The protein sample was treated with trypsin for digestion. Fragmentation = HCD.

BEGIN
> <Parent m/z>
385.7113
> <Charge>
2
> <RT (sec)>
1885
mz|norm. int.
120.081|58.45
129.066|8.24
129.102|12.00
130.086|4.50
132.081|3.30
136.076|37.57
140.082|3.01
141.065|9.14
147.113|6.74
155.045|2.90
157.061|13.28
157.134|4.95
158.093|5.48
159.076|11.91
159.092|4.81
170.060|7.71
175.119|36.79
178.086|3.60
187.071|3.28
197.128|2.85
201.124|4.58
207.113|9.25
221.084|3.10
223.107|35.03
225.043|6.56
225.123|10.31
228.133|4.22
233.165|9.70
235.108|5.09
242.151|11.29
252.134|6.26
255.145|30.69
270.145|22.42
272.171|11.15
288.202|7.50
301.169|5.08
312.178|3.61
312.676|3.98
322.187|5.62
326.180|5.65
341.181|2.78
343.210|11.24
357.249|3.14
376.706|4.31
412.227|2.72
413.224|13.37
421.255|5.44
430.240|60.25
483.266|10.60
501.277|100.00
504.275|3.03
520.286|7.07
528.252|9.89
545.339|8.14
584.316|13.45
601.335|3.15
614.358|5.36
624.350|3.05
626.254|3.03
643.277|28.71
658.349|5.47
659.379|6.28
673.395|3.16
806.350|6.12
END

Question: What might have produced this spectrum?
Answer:
1. [+27.9949]-QIASAPR, probable, 90%

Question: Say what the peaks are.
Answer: 129.066 is a1, 141.065 is internal-AS-18, 157.061 is b1, 158.093 is y1-17, 159.076 is internal-AS, 175.119 is y1, 207.113 is y4-17^2, 242.151 is a2, 252.134 is b2-18, 255.145 is y2-17, 270.145 is b2, 272.171 is y2, 326.180 is y3-17, 341.181 is b3, 343.210 is y3, 376.706 is precursor-18^2, 412.227 is y4-18, 430.240 is y4, 483.266 is y5-18, 501.277 is y5, 614.358 is y6